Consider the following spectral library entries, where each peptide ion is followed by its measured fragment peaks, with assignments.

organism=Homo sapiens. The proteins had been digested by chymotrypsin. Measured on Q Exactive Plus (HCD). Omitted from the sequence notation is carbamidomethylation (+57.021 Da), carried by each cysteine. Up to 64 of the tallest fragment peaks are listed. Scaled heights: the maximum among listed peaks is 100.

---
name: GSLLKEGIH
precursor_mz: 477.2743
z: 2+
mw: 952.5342
Mz: [101.071,110.071,117.066,120.081,129.102,136.076,145.060,156.077,159.112,166.086,173.128,177.102,182.081,187.108,199.180,201.123,210.025,212.138,223.108,230.113,240.134,242.186,258.145,265.118,269.160,292.163,326.180,343.232,348.705,371.229,400.254,405.247,420.203,428.250,437.213,446.265,448.764,450.751,454.731,455.223,456.240,459.258,468.267,513.277,513.340,541.335,548.258,565.309,575.635,583.319,610.351,628.365,654.417,661.345,678.397,685.387,696.403,745.395,766.404,770.470,773.394,798.469,809.488,853.440]
RelativeIntensity: [3,41,7,17,28,8,8,100,5,18,5,5,5,3,8,5,3,5,13,4,51,6,28,3,4,6,11,5,12,5,3,12,4,15,11,5,7,3,3,20,5,3,10,15,3,9,5,3,4,50,3,4,3,4,3,7,37,3,4,3,3,7,8,5]
label: [null,"imm(H)","a(2)",null,null,null,"b(2)","y(1)",null,null,"SL-CO internal",null,null,null,null,"SL internal",null,null,null,null,"b(3)-H2O","LK internal","b(3)",null,"y(2)","y(5)(2+)","y(3)","a(4)","y(6)(2+)","b(4)",null,"y(7)(2+)",null,"LKEG internal","y(4)-H2O",null,"y(8)(2+)",null,null,"y(4)",null,null,"precursor-H2O(2+)",null,null,null,null,"y(5)-H2O",null,"y(5)","b(6)-H2O","b(6)",null,null,"y(6)-H2O","b(7)","y(6)",null,null,null,null,"b(8)","y(7)",null]
Estimated confidence: secure, 99%

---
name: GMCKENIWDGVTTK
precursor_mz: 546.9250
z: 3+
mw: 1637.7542
Mz: [101.071,102.055,104.053,110.071,113.071,120.081,129.102,130.065,130.086,132.081,132.102,133.043,136.075,147.113,156.076,159.091,161.074,166.086,170.060,173.128,182.081,186.123,187.087,187.144,189.069,201.123,210.025,214.118,230.150,248.160,249.071,258.145,271.121,279.133,285.086,289.132,349.100,349.208,355.162,394.676,395.191,403.188,456.206,505.297,532.220,563.318,588.226,602.312,606.234,617.306,620.324,645.306,646.328,650.291,703.249,717.336,720.278,725.852,779.330,788.374,806.403,816.331,833.359,1162.564]
RelativeIntensity: [5,11,11,20,74,21,69,13,7,10,17,19,20,16,6,100,40,9,9,7,7,13,8,5,13,7,7,6,6,23,6,6,9,10,7,14,9,32,7,5,18,17,5,55,8,8,5,6,9,8,84,10,7,5,6,6,40,13,5,5,67,8,30,8]
label: [null,"imm(E)","imm(M)",null,null,null,"y(1)-H2O",null,"y(1)-NH3",null,null,"imm(C(cam))",null,"y(1)",null,"imm(W)","a(2)",null,null,"VT-CO internal",null,null,null,null,"b(2)","VT internal",null,null,"y(2)-H2O","y(2)",null,"KE internal",null,null,null,"CK internal","b(3)","y(3)",null,null,"y(7)-NH3(2+)",null,null,"y(5)","CKEN internal",null,"b(5)-H2O","y(6)-H2O","b(5)",null,"y(6)",null,null,null,"b(6)-NH3","y(12)-NH3(2+)","b(6)","y(12)(2+)",null,null,"y(7)","b(7)-NH3","b(7)","y(10)"]
Estimated confidence: secure, 99%

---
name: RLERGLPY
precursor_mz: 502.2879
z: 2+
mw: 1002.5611
Mz: [110.071,115.087,116.071,120.081,129.102,136.076,155.118,157.108,157.134,166.086,182.081,183.149,185.129,229.155,233.128,263.139,264.173,270.193,278.171,279.102,279.133,292.684,298.167,306.682,315.686,340.713,349.228,354.712,363.224,372.229,392.219,399.236,403.237,411.750,412.245,420.755,429.241,466.284,472.764,474.310,484.293,493.282,493.774,513.310,555.337,578.304,595.329,605.344,609.833,610.330,620.310,638.395,663.387,666.393,666.873,680.421,691.389,708.414,725.390,734.379,847.467,857.441,927.494,944.518]
RelativeIntensity: [4,3,3,5,14,4,3,5,3,3,4,3,3,5,3,6,2,3,10,3,99,5,4,13,3,3,18,3,15,9,3,7,4,8,13,100,8,4,5,6,5,4,86,3,3,3,15,7,5,6,3,4,3,9,3,25,10,61,6,4,11,3,2,16]
label: [null,null,null,null,null,"imm(Y)",null,null,null,null,"y(1)",null,null,null,null,null,null,"b(2)","b(4)(2+)",null,"y(2)",null,"b(5)-NH3(2+)","b(5)(2+)",null,null,null,"b(6)-NH3(2+)","b(6)(2+)",null,"y(3)","b(3)","b(7)-NH3(2+)","b(7)(2+)",null,null,null,null,null,null,null,"precursor-H2O(2+)","precursor-NH3(2+)",null,"b(4)",null,"b(5)-NH3","y(5)",null,null,null,null,null,null,null,null,null,"b(6)-NH3",null,"y(6)","y(7)",null,null,null]
Estimated confidence: secure, 99%